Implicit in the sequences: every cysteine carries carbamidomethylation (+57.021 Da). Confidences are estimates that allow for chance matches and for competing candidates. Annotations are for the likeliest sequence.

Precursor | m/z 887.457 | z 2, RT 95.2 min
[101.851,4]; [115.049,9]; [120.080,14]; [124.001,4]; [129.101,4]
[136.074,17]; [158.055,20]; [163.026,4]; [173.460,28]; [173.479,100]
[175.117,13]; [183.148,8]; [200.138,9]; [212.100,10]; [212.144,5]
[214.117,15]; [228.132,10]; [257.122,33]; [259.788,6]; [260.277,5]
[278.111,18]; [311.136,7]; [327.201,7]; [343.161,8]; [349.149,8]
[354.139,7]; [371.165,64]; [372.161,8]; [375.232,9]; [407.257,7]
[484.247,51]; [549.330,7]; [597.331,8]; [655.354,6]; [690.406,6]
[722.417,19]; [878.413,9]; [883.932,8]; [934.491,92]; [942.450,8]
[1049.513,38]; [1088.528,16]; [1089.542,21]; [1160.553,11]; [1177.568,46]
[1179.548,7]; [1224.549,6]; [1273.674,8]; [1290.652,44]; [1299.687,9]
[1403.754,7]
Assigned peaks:
y1	175.117
y3	375.232
y6	722.417
y8	934.491
y9	1049.513
y10	1177.568
y11	1290.652
b1	158.055
b2	257.122
b3	371.165
b4	484.247
b5	597.331
y10-NH3	1160.553
b3-NH3	354.139
internal NL-CO	200.138
internal VN	214.117
internal NL	228.132
internal VNL	327.201
Imm-Y	136.074
Possible peptides:
1. [Carbamyl]-NVNLLQDPDYALTVR - 0.90
Modified residues: carbamylation on the N-terminus
Molecular formula: C77H124N22O26
Calculated monoisotopic mass: 1772.9057 Da
Protein: Cadherin-17 (H4Q32_017559, A0ABQ8LZ38)
Measured neutral mass: 1772.899 Da

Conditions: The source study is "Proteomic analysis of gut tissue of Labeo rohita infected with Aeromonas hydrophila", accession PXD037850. Species sampled: Labeo rohita. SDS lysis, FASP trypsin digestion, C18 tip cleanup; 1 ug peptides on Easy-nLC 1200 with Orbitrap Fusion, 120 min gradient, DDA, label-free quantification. Sample details: material: intestine tissue; treatment: vehicle (PBS injection); time: 48 hours post infection. For digestion, trypsin was used. Mass spectrometer Orbitrap Fusion, fragmentation HCD.